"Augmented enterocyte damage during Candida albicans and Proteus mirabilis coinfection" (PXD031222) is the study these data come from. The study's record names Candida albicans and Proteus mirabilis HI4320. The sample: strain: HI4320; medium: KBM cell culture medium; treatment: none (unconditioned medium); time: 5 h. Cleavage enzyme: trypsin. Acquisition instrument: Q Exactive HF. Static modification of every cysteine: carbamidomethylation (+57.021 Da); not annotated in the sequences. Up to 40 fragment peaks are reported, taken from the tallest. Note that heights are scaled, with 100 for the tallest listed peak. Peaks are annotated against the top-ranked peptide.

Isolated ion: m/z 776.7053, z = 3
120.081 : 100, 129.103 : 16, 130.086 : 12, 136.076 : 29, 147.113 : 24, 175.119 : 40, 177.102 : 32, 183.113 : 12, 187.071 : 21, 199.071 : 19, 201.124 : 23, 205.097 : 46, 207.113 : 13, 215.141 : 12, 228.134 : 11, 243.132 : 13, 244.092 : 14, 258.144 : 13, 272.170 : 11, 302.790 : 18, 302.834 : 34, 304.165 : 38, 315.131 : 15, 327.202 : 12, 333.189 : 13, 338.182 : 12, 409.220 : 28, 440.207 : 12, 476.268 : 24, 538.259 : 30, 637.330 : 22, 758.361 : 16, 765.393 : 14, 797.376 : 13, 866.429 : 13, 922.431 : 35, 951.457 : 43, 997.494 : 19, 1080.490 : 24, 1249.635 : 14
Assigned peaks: 175.119 [y1] | 409.220 [y3] | 538.259 [y4] | 637.330 [y5] | 765.393 [y6] | 951.457 [y8] | 1080.490 [y9] | 201.124 [b2] | 183.113 [b2-H2O] | 187.071 [internal EG] | 215.141 [internal TI] | 228.134 [internal QV] | 243.132 [internal IE] | 244.092 [internal EN] | 315.131 [internal ENA] | 120.081 [imm. F] | 136.076 [imm. Y]
Peptide matches:
  VTIENAGSSEFLEGEQVEYAR: 90%
Formula: C100H154N26O38
Theoretical neutral mass: 2327.0917 Da
Matched intensity: 49%
Cleavages seen: 8 of 20
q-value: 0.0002
Protein: DNA-directed RNA polymerase subunit beta' (rpoC, B4EYU8)
Protein's organism: Proteus mirabilis